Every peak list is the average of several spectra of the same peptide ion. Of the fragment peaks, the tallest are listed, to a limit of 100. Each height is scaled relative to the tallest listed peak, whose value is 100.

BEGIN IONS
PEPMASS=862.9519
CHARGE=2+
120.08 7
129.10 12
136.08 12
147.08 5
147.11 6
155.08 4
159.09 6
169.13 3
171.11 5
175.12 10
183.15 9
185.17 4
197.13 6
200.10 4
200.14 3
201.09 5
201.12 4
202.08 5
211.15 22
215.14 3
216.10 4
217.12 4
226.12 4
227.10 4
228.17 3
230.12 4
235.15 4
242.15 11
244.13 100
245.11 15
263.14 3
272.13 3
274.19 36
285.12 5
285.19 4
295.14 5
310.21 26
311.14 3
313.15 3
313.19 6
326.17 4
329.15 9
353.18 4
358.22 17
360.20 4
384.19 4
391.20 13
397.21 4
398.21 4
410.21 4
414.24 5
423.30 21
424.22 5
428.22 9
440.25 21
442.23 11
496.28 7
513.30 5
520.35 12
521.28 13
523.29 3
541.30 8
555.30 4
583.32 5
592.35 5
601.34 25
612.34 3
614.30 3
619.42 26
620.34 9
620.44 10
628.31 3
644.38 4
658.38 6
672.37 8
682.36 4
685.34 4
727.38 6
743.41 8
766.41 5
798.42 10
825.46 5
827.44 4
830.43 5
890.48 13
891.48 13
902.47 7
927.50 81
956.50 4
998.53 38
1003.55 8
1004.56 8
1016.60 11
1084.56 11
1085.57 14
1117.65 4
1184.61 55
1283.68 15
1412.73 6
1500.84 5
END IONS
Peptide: LGAAEVWAPGELAADVR, 99%
Elemental formula: C77H121N21O24; Monoisotopic mass: 1723.8893 Da; Explained intensity: 34%; Bond coverage: 10 of 16; Stretches of unproven order: L1-G2, P9-E11, L12-D15
Matched peaks: 927.50: y9, 1184.61: y11, 998.53: y10, 274.19: y2, 1283.68: y12, 442.23: b5, 242.15: b3, 175.12: y1, 798.42: b8, 329.15: GAAE internal, 541.30: b6, 1412.73: y13, 727.38: b7, 313.19: b4, 159.09: Imm-W, 171.11: b2, 424.22: b5-H2O, 513.30: a6, 414.24: a5, 226.12: APG internal, 644.38: y6, 285.19: a4, 200.10: GAA internal, 397.21: PGEL internal, 272.13: AAE internal, 523.29: b6-H2O

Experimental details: The sample was taken from Escherichia coli. Peptides were fragmented with HCD.